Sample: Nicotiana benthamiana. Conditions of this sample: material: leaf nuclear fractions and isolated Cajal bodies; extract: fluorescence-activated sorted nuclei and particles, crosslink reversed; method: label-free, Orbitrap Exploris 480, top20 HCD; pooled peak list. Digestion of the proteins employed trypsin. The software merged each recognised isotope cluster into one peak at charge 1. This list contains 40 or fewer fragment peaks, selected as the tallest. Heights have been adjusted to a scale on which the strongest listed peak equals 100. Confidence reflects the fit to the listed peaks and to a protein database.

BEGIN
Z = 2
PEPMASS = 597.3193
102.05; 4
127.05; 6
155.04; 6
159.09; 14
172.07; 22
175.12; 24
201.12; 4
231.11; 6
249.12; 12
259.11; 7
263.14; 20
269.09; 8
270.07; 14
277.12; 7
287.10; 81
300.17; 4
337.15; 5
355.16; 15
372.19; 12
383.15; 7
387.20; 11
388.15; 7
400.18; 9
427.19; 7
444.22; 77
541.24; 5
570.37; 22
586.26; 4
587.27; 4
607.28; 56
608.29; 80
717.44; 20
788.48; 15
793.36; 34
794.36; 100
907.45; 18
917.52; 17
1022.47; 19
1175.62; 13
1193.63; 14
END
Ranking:
1. EFEAFGPIKR (99%)
Elemental formula: C56H84N14O15
Mass error: -0.0 ppm
Backbone bonds with an ion: 5 of 9
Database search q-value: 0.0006
Order not fixed by the main ion series: E1-F2, G6-K9
Peak labels:
mz,ion
175.12,y(1)+
570.37,y(5)+
717.44,y(6)+
788.48,y(7)+
917.52,y(8)+
277.12,b(2)+
259.11,b(2)-H2O+
388.15,b(3)-H2O+
102.05,a(1)+
249.12,a(2)+
1193.63,parent+